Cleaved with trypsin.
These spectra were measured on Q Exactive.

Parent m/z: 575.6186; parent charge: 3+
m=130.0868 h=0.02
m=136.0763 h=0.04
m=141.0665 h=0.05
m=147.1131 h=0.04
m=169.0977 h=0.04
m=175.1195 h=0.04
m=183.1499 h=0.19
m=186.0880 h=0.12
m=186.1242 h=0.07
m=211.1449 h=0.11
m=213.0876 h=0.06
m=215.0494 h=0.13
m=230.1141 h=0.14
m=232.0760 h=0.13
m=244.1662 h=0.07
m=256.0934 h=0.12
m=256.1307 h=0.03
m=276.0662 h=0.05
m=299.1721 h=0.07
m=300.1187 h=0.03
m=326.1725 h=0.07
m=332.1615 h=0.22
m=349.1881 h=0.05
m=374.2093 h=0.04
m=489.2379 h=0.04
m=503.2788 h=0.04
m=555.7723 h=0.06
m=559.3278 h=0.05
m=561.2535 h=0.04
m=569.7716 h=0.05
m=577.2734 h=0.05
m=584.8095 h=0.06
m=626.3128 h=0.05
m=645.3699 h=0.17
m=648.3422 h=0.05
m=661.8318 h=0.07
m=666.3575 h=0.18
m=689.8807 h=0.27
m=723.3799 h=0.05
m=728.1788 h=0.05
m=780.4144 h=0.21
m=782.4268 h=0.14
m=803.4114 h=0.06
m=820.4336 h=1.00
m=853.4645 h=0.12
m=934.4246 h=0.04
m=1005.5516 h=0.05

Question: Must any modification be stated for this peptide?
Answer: Yes, namely carbamidomethylation on C2 and carbamidomethylation on K7.

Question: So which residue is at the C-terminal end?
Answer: K (lysine).

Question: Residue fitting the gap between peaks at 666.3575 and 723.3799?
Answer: The match is glycine (G): gap 57.0224, residue mass 57.0215.

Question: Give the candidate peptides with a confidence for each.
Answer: AC[Carbamidomethyl]DPIYK[Carbamidomethyl]PGPPNNPK (90%)

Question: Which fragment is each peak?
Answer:
147.1131 y1
244.1662 y2
666.3575 y6
723.3799 y7
820.4336 y8
1005.5516 y9
503.2788 y9^2
584.8095 y10^2
689.8807 y12^2
232.0760 b2
130.0868 y1-17
803.4114 y8-17
569.7716 b10-18^2
183.1499 internal PI-28
211.1449 internal PI
213.0876 internal DP
276.0662 internal C[Carbamidomethyl]D
326.1725 internal DPI
349.1881 internal YK[Carbamidomethyl]
374.2093 internal PIY
489.2379 internal DPIY
559.3278 internal PIYK[Carbamidomethyl]
577.2734 internal PGPPNN
136.0763 Imm-Y

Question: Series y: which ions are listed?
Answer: y1, y2, y6, y7, y8, y9, y10 and y12.

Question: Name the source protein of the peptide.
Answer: Titin (Ttn, A2ASS6), residues 24620 to 24634; number of other genes with the same peptide: 1.

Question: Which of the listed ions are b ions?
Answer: b2.